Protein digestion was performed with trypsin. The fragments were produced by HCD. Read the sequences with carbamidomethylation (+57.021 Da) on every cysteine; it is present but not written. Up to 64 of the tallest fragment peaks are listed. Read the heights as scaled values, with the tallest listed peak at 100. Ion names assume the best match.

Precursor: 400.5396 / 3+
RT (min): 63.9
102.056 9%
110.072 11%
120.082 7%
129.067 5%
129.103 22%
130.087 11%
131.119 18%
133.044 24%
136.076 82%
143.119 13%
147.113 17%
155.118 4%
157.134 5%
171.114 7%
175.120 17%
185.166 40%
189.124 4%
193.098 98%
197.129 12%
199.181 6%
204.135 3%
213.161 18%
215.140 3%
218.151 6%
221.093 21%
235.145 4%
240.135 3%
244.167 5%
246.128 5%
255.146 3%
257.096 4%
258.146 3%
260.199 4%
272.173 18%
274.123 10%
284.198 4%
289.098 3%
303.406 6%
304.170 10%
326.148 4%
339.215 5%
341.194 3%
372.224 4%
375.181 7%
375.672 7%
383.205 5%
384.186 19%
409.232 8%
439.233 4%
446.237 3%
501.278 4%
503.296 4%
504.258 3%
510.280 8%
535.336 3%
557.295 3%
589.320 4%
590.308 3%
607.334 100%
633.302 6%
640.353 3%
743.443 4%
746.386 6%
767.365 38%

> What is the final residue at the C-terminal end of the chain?
Residue: arginine (R).

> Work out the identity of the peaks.
175.12	y1
272.17	y2
409.23	y3
510.28	y4
607.33	y5
304.17	y5^2+
767.37	y6
384.19	y6^2+
221.09	b2
255.15	y2-17
589.32	y5-18
590.31	y5-17
375.18	y6-18^2+
375.67	y6-17^2+
193.10	a2
185.17	int VI-28
213.16	int VI
246.13	int IC-28
274.12	int IC
110.07	Imm-H
133.04	Imm-C(cam)
136.08	Imm-Y

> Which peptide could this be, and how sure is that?
GYVICPTHPR
Probability correct: 0.99
Other contenders: nothing close

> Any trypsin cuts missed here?
It has none.